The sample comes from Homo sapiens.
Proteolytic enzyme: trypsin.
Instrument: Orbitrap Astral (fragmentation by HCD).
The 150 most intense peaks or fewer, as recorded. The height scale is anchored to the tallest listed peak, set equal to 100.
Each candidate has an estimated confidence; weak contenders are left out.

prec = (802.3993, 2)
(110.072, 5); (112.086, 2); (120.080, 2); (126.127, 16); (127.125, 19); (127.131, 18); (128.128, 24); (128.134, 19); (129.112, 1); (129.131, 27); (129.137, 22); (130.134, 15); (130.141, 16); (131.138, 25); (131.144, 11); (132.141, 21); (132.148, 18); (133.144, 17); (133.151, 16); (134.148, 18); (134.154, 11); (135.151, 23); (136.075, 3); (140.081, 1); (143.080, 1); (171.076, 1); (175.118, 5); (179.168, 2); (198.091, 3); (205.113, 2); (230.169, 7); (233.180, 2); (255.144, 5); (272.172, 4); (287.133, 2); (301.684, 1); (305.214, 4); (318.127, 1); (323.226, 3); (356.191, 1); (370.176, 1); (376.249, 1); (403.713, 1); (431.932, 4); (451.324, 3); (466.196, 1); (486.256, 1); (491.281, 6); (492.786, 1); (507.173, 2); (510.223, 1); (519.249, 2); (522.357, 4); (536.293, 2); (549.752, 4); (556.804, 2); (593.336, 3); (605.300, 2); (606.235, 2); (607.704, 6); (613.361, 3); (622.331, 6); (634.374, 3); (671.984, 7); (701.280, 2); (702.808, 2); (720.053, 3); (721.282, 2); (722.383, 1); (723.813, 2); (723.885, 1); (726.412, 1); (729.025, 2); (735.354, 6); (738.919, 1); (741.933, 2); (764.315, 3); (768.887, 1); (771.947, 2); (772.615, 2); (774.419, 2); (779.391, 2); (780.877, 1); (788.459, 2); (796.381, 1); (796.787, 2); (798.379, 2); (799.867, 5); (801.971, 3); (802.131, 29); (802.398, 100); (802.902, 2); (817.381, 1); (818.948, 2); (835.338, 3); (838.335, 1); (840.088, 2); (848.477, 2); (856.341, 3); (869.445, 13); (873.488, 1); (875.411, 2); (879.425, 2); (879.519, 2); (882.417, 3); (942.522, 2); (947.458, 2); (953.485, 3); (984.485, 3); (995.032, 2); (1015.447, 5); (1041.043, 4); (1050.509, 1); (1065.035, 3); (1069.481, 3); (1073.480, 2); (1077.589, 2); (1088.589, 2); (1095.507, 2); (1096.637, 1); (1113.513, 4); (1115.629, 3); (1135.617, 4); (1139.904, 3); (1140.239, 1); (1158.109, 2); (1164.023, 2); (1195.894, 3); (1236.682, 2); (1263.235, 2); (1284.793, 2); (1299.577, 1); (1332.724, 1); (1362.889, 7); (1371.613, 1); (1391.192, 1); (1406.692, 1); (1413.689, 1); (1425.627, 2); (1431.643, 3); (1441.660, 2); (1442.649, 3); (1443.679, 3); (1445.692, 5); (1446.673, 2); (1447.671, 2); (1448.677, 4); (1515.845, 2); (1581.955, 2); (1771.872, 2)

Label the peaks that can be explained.
175.118 -> y1 | 272.172 -> y2 | 536.293 -> y4 | 722.383 -> y6 | 869.445 -> y7 | 984.485 -> y8 | 1113.513 -> y9 | 376.249 -> b1 | 491.281 -> b2 | 735.354 -> b4 | 882.417 -> b5 | 255.144 -> y2-NH3 | 356.191 -> y3-NH3 | 519.249 -> y4-NH3 | 605.300 -> y5-H2O | 1095.507 -> y9-H2O | 1050.509 -> b7-H2O | 802.398 -> p²⁺ | 507.173 -> int DEDF | 112.086 -> immonium R-NH3 | 120.080 -> immonium F | 129.112 -> immonium R | 136.075 -> immonium Y | 305.214 -> intact tag | 126.127 -> tag reporter | 127.125 -> tag reporter | 127.131 -> tag reporter | 128.128 -> tag reporter | 128.134 -> tag reporter | 129.131 -> tag reporter | 129.137 -> tag reporter | 130.134 -> tag reporter | 130.141 -> tag reporter | 131.138 -> tag reporter | 131.144 -> tag reporter | 132.141 -> tag reporter | 132.148 -> tag reporter | 133.144 -> tag reporter | 133.151 -> tag reporter | 134.148 -> tag reporter | 134.154 -> tag reporter | 135.151 -> tag reporter | 802.902 -> p²⁺ iso1

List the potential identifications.
(+304.21)-ADEDFVSYTPR
Chance of being right: 0.99

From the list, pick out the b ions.
b1, b2, b4 and b5.